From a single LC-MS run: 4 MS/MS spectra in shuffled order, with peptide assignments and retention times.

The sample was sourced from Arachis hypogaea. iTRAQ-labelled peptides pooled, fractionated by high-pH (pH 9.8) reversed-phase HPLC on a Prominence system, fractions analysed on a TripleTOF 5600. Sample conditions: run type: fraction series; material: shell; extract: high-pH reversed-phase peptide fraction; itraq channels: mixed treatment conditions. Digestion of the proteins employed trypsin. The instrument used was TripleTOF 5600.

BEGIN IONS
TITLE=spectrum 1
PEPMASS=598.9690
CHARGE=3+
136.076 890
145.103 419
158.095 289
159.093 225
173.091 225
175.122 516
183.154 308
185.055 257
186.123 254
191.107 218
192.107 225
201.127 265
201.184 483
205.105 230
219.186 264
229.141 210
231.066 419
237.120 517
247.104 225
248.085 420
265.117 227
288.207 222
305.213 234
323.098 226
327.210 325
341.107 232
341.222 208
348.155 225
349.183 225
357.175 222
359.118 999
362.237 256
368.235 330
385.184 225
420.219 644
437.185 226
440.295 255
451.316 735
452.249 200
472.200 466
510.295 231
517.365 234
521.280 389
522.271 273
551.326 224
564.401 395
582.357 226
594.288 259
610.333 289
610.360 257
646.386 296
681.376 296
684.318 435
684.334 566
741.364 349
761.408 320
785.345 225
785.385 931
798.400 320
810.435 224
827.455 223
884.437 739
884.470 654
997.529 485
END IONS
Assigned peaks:
y1 +R: 175.122
y3 +SS: 349.183
y4 +A: 420.219
y5 +T: 521.280
y6 +Y: 684.334
y7 +T: 785.385
y8 +V: 884.437
y9 +L: 997.529
b2 +DD: 231.066
b3 +Q: 359.118
b4 +I: 472.200
b7 +LNV: 798.400
y1-NH3: 158.095
b3-H2O: 341.107
internal ILN: 341.222
internal DQI: 357.175
imm(Y): 136.076
Plausible peptides:
1. DDQILNVLVTYTASSR: 0.99
tR = 51.2 min

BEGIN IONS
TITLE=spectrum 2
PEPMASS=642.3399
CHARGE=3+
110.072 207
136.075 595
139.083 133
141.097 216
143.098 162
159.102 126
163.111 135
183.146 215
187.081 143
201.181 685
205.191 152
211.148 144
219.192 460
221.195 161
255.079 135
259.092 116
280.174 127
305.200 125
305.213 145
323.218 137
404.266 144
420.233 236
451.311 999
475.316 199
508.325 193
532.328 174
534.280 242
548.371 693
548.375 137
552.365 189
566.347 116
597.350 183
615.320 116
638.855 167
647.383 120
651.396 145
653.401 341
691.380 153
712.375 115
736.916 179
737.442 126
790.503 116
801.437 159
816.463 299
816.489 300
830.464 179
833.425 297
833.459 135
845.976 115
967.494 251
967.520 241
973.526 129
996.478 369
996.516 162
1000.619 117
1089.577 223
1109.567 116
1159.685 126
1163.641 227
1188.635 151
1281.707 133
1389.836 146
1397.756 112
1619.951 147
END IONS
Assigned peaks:
y1 +K(itraq8): 451.311
y2 +T: 552.365
y3 +T: 653.401
y4 +Y: 816.489
b1 +(itraq8)-N(deam): 420.233
b2 +N: 534.280
b3 +L: 647.383
b5 +EG: 833.425
b6 +Y: 996.478
b7 +I: 1109.567
imm(Y): 136.075
tag ion: 305.213
Plausible peptides:
1. (itraq8)-N(deam)NLEGYIYTTK(itraq8): 0.95
tR = 24.0 min

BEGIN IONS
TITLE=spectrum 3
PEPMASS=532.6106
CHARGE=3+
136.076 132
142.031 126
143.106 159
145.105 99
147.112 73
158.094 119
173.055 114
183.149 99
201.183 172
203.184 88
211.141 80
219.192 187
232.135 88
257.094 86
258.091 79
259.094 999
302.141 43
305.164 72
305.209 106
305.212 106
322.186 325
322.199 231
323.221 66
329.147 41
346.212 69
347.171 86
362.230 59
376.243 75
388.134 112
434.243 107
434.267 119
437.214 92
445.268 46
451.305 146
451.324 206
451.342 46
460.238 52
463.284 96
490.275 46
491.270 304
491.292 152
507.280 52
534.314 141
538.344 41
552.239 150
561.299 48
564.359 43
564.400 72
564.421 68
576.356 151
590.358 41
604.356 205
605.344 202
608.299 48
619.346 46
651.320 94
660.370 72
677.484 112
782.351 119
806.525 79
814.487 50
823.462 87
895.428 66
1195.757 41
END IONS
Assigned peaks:
y2 +FR: 322.186
y3 +D: 437.214
y4 +N(deam): 552.239
y5 +V: 651.320
y6 +M: 782.351
y7 +L: 895.428
b2 +(itraq8)-EG: 491.270
b3 +L: 604.356
b5 +PL: 814.487
y1-NH3: 158.094
y2-NH3: 305.164
a2: 463.284
a3: 576.356
tag ion: 305.212
Plausible peptides:
1. (itraq8)-EGLPLMVN(deam)DFR: 0.99
tR = 34.4 min

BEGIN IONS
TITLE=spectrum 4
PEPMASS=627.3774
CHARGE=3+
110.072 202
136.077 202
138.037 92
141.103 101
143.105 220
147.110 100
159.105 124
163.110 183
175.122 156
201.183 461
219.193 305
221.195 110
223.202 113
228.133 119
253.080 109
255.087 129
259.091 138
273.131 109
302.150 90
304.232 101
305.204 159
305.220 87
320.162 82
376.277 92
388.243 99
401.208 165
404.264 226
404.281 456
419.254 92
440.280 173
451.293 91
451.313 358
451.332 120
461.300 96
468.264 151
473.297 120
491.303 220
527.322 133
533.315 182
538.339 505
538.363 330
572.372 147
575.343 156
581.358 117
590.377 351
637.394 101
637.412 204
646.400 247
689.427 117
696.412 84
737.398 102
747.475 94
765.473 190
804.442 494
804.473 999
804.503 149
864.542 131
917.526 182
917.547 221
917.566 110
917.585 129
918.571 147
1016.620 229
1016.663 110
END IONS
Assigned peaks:
y1 +K(itraq8): 451.313
y2 +S: 538.339
y3 +V: 637.412
y4 +Q: 765.473
y5 +V: 864.542
b1 +(itraq8)-V: 404.281
b2 +S: 491.303
b3 +V: 590.377
b4 +V: 689.427
b5 +D: 804.473
b6 +L: 917.566
b7 +V: 1016.620
y4-H2O: 747.475
y9-NH3²⁺: 637.394
b2-H2O: 473.297
b3-H2O: 572.372
a1: 376.277
internal LVVQ: 440.280
Plausible peptides:
1. (itraq8)-VSVVDLVVQVSK(itraq8): 0.99
tR = 44.4 min